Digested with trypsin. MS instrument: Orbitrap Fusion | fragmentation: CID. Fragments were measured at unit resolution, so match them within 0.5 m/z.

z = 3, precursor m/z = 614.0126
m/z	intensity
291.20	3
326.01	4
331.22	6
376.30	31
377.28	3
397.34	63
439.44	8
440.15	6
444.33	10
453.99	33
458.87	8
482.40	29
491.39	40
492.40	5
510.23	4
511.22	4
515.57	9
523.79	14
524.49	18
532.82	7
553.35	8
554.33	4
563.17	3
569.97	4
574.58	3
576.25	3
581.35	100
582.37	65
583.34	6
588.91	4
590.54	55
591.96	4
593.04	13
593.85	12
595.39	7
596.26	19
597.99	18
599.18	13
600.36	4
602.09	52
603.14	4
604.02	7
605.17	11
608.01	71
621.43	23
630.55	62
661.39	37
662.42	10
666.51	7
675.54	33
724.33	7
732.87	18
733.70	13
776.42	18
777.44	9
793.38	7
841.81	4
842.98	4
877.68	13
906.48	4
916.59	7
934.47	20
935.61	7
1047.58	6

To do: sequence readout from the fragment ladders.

The precursor ion (m/z 614.0126, charge 3+) has a neutral mass of 1839.016 Da.

Series: y; read from: C-terminus; start: water plus a proton (19.018):
y1 376.30: +357.28 = K(+229.16)
y2 491.39: +115.09 = D
y(n) 661.39: +170.00 = a gap consistent with A + V, or G + L/I
y(n) 776.42: +115.03 = D
y(n) 934.47: +158.05 = a gap consistent with A + S, or G + T
y(n) 1047.58: +113.11 = L/I
Gap from the last y ion to MH+: 792.44 = a stretch that the mass alone does not identify

b series (read from the N-terminus; start 1.007, a proton):
b1 331.22: +330.21 = T with the terminal +229.16
b2 444.33: +113.11 = L/I
b3 581.35: +137.02 = H
b5 793.38: +212.03 = a gap consistent with D + P, or L/I + V
b6 906.48: +113.10 = L/I

Together the steps give [+229.1629]-TLH[212.03 Da]L[158.05 Da]D[170.00 Da]DK[+229.1629], with each open stretch written as its mass. Leu and Ile weigh the same, so both are written L.

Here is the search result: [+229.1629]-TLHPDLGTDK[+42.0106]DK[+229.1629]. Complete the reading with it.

212.03: PD, 212.080 by calculation
158.05: GT, 158.069 by calculation
170.00: K[+42.0106], 170.106 by calculation
The peptide's calculated mass is 1839.014 Da.

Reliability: confident, 99%
Assignments:
b3++	291.20
b1	331.22
y1	376.30
y1 13C	377.28
b5++	397.34
b2	444.33
b6++	453.99
b7++	482.40
y2	491.39
y2 13C	492.40
b8-H2O++	523.79
y7++	524.49
b8++	532.82
a3	553.35
b3	581.35
b9++	590.54
parent-H2O+++	608.01
y9-H2O++	621.43
y9++	630.55
y3	661.39
y3 13C	662.42
b10++	675.54
b11++	732.87
y4	776.42
y4 13C	777.44
b5	793.38
b6	906.48
y6	934.47
y6 13C	935.61
y7	1047.58